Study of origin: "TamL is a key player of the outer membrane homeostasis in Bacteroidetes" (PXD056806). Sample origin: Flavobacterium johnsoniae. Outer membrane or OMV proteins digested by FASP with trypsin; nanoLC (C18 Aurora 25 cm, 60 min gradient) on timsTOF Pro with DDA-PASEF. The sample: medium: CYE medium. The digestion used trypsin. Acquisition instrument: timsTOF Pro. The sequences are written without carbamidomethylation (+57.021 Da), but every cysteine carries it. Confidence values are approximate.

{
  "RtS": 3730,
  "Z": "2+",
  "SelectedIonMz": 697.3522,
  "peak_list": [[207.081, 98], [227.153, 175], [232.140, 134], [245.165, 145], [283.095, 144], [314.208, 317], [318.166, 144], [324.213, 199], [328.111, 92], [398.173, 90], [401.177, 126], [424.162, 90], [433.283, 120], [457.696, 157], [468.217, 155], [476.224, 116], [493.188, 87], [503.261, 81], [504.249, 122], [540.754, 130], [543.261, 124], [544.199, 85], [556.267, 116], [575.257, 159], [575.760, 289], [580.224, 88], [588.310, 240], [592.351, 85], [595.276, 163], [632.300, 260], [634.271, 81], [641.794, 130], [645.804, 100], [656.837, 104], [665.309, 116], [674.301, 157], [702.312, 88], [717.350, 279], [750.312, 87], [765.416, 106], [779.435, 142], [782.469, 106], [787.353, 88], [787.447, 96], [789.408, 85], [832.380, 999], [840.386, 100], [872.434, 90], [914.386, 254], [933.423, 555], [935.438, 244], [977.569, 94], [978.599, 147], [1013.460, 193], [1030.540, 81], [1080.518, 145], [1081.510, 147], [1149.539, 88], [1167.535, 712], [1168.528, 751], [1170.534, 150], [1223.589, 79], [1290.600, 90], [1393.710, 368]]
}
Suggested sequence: LISFTDEIENGR [high]
Molecular formula: C60H96N16O22
Error: +1.0 ppm
Explained intensity: 43%
Cleavages seen: 7 of 11
Precursor neutral mass: 1392.690 Da
Peak identities:
| m/z | ion |
|---|---|
| 232.140 | y(2) |
| 314.208 | b(3) |
| 540.754 | y(9)++ |
| 575.257 | y(10)-H2O++ |
| 575.760 | y(10)-NH3++ |
| 588.310 | y(5) |
| 632.300 | y(11)-NH3++ |
| 717.350 | y(6) |
| 832.380 | y(7) |
| 933.423 | y(8) |
| 1149.539 | y(10)-H2O |
| 1167.535 | y(10) |
| 1168.528 | y(10) 13C |